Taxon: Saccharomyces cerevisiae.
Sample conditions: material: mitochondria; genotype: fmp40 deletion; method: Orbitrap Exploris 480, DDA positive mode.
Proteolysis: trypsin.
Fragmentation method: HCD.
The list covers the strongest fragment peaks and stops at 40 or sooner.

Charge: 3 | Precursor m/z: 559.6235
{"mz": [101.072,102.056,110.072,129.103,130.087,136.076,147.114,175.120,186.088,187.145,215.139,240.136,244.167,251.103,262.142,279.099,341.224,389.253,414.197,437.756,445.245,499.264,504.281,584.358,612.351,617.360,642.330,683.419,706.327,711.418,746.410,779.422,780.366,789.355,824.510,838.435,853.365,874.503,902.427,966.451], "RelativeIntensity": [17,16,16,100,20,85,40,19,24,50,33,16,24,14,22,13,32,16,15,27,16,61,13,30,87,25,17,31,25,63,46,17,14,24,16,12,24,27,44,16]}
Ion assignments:
147.11,y1
445.25,y5
706.33,y7
853.37,y8
966.45,y9
499.26,b5
612.35,b6
711.42,b7
824.51,b8
129.10,y1-H2O
130.09,y1-NH3
642.33,y7-CH4SO
584.36,a6
Rank 1: RSPTGIVLM[Oxidation]NM[Oxidation]GGPSK
Certainty: good, 90%
PTMs: oxidation on M9 and oxidation on M11
Precursor error: +6.0 ppm
Share of listed intensity explained: 43%
Bonds covered: 7 of 15
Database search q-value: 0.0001
Protein: Ferrochelatase, mitochondrial (HEM15, P16622)
Residues: 36-51
Protein's organism: Saccharomyces cerevisiae
Neutral mass: 1675.849 Da